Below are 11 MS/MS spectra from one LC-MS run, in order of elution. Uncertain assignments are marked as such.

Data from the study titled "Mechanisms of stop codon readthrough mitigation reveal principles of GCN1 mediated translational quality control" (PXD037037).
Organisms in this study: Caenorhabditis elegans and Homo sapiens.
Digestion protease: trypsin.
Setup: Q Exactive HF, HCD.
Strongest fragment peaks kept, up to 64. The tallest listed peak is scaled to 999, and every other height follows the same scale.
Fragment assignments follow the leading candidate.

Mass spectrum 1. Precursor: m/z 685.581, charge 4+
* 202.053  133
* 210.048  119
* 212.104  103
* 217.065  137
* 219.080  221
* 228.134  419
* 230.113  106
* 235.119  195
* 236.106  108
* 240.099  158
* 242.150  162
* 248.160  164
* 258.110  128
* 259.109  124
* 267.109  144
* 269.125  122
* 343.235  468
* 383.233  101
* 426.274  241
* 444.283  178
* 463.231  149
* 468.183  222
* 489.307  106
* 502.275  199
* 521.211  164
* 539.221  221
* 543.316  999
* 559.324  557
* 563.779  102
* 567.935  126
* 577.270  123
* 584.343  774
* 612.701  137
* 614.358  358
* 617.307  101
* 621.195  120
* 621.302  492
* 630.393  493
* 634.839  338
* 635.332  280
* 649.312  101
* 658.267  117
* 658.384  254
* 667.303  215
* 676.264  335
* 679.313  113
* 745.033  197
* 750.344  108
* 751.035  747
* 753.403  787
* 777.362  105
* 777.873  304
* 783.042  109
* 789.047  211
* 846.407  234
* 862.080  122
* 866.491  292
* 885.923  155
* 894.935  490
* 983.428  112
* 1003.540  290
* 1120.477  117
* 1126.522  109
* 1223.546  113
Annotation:
228.134  b3
463.231  internal-PVEH
502.275  y9^2
521.211  internal-PHGGGN[+0.9840]
559.324  y5
634.839  y11^2
751.035  y21^3
753.403  y7
777.873  y15^2
789.047  y22^3
846.407  y16^2
866.491  y8
885.923  y17-H2O^2
894.935  y17^2
1003.540  y9
Proposed peptide: GVAM[+15.9949]NPVEHPHGGGN[+0.9840]HQHIGHPSTVR 40%; or GVAMNP[+15.9949]VEHPHGGGN[+0.9840]HQHIGHPSTVR 20%; or GVAM[+15.9949]NPVEHPHGGGNHQ[+0.9840]HIGHPSTVR 10%; or GVAMNPVEH[+15.9949]PHGGGN[+0.9840]HQHIGHPSTVR 10%
The peaks do not settle the modification site.

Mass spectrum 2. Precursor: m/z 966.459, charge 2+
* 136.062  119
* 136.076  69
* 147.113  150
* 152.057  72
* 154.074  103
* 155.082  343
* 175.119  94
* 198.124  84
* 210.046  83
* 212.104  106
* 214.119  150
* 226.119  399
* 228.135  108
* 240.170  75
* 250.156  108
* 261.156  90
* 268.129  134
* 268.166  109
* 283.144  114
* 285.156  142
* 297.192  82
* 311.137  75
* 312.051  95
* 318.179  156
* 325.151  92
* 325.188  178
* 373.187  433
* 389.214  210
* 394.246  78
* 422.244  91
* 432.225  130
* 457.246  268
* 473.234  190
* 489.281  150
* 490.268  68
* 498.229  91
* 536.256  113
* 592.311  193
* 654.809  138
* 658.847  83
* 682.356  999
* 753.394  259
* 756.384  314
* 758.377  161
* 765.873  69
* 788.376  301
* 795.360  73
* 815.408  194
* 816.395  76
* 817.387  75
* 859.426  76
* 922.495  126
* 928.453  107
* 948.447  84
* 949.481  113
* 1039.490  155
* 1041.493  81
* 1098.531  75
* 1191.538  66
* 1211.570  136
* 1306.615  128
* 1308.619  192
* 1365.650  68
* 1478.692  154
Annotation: no ion series assigned
Proposed peptide: not identified

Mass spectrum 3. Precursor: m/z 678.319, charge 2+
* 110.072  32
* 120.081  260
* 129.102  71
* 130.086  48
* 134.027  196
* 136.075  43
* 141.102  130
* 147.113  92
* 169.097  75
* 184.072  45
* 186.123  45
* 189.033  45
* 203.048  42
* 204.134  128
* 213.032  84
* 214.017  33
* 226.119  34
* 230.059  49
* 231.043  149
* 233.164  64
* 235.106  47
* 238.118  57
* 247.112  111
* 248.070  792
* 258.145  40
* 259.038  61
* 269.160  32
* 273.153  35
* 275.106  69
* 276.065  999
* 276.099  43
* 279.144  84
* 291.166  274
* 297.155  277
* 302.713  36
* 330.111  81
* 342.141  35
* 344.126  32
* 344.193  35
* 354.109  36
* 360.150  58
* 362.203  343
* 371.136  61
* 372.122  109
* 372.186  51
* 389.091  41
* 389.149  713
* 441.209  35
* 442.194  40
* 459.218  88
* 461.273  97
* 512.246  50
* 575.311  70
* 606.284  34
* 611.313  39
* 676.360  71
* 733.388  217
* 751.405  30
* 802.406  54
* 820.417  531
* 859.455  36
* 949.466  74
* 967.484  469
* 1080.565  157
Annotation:
120.081  imm. F
129.102  y1-H2O
130.086  y1-NH3
147.113  y1
186.123  y2-H2O
204.134  y2
235.106  internal-FS
248.070  a2
258.145  internal-VAS
259.038  b2-NH3
273.153  y3-H2O
276.065  b2
291.166  y3
344.193  y4-H2O
360.150  internal-SGTN
362.203  y4
371.136  b3-H2O
372.122  b3-NH3
372.186  internal-GTNV
389.149  b3
461.273  y5
575.311  y6
676.360  y7
733.388  y8
802.406  y9-H2O
820.417  y9
949.466  y10-H2O
967.484  y10
1080.565  y11
Proposed peptide: N[+0.9840]C[+57.0215]LFSGTNVASGK 99%

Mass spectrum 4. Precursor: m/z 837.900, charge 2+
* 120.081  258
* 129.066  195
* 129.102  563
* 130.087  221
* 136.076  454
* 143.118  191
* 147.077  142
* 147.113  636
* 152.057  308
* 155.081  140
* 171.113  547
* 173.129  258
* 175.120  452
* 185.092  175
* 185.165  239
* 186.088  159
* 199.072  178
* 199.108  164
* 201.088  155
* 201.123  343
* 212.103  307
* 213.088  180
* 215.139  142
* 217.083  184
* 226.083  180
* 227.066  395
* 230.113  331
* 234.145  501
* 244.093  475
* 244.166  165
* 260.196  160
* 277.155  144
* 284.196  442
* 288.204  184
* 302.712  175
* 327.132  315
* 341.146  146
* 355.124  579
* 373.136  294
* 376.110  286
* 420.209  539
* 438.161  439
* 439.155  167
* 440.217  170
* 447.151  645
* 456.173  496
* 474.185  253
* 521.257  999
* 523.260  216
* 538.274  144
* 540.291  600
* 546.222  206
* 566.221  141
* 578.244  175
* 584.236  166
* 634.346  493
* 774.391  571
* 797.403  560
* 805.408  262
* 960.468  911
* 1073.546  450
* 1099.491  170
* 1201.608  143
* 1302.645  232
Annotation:
129.102  y1-H2O
130.087  y1-NH3
136.076  imm. Y
147.113  y1
199.072  internal-ES-H2O
212.103  internal-TQ-H2O
215.139  internal-IT
217.083  internal-ES
226.083  b2-H2O
227.066  b2-NH3
230.113  internal-TQ
234.145  y2
244.093  b2
277.155  internal-IY
327.132  internal-YY
355.124  b3-H2O
373.136  b3
420.209  y4
440.217  internal-IYY
456.173  b4-H2O
474.185  b4
521.257  y5
584.236  b5-H2O
634.346  y6
797.403  y7
960.468  y8
1073.546  y9
1201.608  y10
Proposed peptide: ENQ[+0.9840]TQIYYITGESK 95%

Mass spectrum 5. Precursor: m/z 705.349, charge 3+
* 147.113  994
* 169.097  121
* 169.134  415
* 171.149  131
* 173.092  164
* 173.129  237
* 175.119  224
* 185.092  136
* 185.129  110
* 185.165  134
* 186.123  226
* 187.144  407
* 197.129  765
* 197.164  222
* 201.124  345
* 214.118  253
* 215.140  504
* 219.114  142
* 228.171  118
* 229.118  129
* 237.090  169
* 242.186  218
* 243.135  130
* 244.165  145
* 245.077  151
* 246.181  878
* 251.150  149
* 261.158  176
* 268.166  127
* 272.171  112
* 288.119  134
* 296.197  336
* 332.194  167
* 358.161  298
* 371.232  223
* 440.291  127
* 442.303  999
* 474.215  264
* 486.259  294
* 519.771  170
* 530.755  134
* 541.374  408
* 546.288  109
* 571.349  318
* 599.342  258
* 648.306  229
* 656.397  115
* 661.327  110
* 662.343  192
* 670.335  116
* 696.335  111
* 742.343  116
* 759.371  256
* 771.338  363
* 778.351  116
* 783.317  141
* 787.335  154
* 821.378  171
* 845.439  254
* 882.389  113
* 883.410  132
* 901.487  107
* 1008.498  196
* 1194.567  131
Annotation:
147.113  y1
173.129  y3^2
228.171  y2-H2O
242.186  b2
246.181  y2
296.197  internal-VPV
358.161  internal-LED
371.232  b3
442.303  y4
486.259  b4
530.755  b9^2
541.374  y5
571.349  a5
599.342  b5
656.397  y6
742.343  b6-NH3
759.371  b6
787.335  b13^2
901.487  y8
Proposed peptide: KLEDIC[+57.0215]P[+15.9949]STH[+15.9949]NMDVPVVK 45%; or KLEDIC[+57.0215]P[+15.9949]STHNM[+15.9949]DVPVVK 20%; or KLEDIC[+57.0215]PSTH[+15.9949]NM[+15.9949]DVPVVK 10%
The peaks do not settle the modification site.

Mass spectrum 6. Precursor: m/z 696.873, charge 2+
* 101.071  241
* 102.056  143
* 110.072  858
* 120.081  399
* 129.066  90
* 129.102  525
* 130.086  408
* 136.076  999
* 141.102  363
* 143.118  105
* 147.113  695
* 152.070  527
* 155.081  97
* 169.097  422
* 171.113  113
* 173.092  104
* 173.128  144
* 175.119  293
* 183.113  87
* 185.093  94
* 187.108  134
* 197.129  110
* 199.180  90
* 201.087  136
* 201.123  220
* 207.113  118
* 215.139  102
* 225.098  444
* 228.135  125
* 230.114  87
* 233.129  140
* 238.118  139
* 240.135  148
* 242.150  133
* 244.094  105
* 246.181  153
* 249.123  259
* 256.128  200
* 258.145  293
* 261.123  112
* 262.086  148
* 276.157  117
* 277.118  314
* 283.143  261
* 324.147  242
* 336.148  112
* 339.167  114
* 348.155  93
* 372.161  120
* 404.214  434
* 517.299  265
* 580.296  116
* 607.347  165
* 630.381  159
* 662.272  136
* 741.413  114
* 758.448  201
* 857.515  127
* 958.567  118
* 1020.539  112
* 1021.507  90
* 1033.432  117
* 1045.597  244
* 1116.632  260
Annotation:
101.071  imm. Q
102.056  imm. E
129.102  y1-H2O
130.086  y1-NH3
136.076  imm. Y
147.113  y1
242.150  internal-LGA
249.123  a2
258.145  y2-H2O
276.157  y2
277.118  b2
348.155  b3
404.214  y4
517.299  y5
630.381  y6
741.413  y7-NH3
758.448  y7
857.515  y8
958.567  y9
1045.597  y10
1116.632  y11
Proposed peptide: YP[+15.9949]ASTVQILGAEK 60%

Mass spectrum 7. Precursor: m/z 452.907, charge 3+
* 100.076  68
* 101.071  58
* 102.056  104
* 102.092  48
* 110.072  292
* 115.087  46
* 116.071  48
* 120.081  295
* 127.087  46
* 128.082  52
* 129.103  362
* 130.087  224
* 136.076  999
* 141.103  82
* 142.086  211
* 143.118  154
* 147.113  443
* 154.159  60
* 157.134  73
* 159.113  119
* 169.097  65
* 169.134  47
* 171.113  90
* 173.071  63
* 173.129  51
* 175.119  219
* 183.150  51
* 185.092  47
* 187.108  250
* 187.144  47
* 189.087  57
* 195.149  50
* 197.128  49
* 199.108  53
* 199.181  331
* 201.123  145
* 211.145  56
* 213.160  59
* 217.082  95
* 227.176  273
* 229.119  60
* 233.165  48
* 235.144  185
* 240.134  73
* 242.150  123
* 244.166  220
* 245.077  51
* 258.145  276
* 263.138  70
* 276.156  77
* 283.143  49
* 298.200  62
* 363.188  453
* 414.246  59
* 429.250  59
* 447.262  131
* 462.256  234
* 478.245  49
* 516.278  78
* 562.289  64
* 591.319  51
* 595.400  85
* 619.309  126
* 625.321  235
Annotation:
102.056  imm. E
120.081  imm. F
129.103  y1-H2O
130.087  y1-NH3
136.076  imm. Y
143.118  internal-GI-CO
147.113  y1
159.113  a1
169.097  internal-VS-H2O
171.113  internal-GI
187.108  internal-VS
189.087  internal-SE-CO
201.123  internal-LD-CO
217.082  internal-SE
229.119  internal-LD
235.144  internal-YV-CO
258.145  y2-H2O
263.138  internal-YV
276.156  y2
363.188  y3
429.250  b3-H2O
447.262  b3
462.256  y4
562.289  b4
619.309  b5
625.321  y5
Proposed peptide: K[+58.0055]FLDGIYVSEK 75%

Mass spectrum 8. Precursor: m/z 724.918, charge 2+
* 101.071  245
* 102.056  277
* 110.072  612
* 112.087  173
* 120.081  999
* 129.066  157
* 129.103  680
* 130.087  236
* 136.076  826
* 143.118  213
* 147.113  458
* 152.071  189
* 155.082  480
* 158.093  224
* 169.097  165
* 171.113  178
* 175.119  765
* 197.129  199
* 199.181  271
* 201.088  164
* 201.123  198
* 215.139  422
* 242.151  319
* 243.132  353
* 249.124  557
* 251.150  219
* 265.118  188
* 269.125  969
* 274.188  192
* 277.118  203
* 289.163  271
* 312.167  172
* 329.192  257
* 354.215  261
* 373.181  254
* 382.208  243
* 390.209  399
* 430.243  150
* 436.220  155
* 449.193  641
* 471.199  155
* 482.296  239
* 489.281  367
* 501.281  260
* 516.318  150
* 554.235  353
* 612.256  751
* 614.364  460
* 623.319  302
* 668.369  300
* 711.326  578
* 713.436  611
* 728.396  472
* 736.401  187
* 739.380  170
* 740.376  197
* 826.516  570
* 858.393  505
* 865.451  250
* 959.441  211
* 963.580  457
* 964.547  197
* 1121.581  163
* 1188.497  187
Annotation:
110.072  imm. H
112.087  imm. R-NH3
158.093  y1-NH3
175.119  y1
201.123  a2
312.167  y3-NH3
329.192  y3
430.243  y4
482.296  y9^2
501.281  y5
614.364  y6
623.319  b6
668.369  y13^2
713.436  y7
736.401  b7
826.516  y8
963.580  y9
Proposed peptide: LN[+0.9840]GTVHLVIATPGR 98%

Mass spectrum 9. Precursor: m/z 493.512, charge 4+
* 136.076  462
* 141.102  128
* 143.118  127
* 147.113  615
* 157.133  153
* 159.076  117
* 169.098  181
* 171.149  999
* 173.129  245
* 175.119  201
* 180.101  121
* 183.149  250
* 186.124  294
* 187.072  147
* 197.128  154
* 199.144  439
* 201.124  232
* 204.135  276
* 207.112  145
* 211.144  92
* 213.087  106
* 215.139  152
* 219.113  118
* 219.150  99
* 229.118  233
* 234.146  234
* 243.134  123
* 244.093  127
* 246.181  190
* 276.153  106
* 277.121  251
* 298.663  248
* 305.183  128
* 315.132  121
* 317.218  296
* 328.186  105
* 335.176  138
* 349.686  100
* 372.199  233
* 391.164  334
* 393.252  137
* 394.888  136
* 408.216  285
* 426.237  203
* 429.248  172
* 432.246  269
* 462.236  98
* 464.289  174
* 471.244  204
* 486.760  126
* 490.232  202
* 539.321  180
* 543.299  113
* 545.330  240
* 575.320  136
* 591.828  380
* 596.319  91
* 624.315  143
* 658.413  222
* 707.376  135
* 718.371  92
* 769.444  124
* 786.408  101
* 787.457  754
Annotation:
147.113  y1
201.124  y4-NH3^2
234.146  y2
277.121  b2
305.183  y3
391.164  b3
394.888  y11^3
429.248  y8^2
462.236  a4
486.760  y9^2
490.232  b4
543.299  y10^2
591.828  y11^2
Proposed peptide: IM[+31.9898]NVIGEPIDERGPIASK 85%

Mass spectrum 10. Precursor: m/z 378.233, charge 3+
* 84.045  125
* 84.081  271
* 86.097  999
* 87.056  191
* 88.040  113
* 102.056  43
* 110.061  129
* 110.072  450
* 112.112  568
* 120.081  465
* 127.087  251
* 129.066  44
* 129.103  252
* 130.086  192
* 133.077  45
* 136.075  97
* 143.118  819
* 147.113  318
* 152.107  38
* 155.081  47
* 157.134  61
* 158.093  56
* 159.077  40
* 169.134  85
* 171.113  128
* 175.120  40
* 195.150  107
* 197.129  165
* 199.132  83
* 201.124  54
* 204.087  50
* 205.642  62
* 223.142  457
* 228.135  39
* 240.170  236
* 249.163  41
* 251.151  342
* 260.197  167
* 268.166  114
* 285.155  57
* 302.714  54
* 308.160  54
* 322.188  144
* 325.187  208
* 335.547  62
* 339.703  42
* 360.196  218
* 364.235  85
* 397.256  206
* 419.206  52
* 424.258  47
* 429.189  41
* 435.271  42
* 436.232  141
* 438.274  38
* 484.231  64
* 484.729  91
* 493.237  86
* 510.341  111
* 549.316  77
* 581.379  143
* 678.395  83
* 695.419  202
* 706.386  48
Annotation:
84.045  imm. Q-NH3
84.081  imm. K-NH3
86.097  imm. L/I
87.056  imm. N
110.072  imm. H
127.087  a1
129.103  y1-H2O
130.086  y1-NH3
147.113  y1
155.081  b1
199.132  y3^2
240.170  a2
260.197  y2
268.166  b2
285.155  internal-GIN
308.160  b3-NH3
322.188  internal-ALH
325.187  b3
339.703  y6-NH3^2
364.235  internal-LHI
397.256  y3
435.271  internal-ALHI
436.232  internal-NALH
438.274  b4
510.341  y4
581.379  y5
678.395  y6-NH3
695.419  y6
Proposed peptide: [+26.0157]-QLGINALHIK 85%

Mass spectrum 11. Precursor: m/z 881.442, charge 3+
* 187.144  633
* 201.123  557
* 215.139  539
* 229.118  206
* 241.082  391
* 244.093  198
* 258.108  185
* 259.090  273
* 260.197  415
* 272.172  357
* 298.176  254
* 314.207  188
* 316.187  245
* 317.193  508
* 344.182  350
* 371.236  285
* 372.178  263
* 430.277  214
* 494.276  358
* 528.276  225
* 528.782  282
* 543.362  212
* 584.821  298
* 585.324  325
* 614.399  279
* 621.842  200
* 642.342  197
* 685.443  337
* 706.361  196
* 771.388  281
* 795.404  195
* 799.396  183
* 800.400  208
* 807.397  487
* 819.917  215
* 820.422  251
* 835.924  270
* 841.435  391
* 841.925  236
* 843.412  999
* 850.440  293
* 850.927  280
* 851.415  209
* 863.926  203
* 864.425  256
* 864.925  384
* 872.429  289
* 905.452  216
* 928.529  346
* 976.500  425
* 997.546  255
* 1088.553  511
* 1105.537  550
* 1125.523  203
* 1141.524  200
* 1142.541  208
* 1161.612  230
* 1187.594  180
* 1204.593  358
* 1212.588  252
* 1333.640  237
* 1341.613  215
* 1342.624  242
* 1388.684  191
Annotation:
244.093  internal-GAD
317.193  y3
430.277  y4
494.276  b5
543.362  y5
614.399  y6
642.342  y12-H2O^2
685.443  y7
800.400  y15-NH3^2
835.924  y16-NH3^2
863.926  y17-H2O^2
864.425  y17-NH3^2
864.925  y17-NH3^2+i
928.529  y9
1088.553  y10
1141.524  b12
1388.684  y13
Proposed peptide: LAAHTP[+15.9949]GFSGADISNVC[+57.0215]NEAALIAAR 25%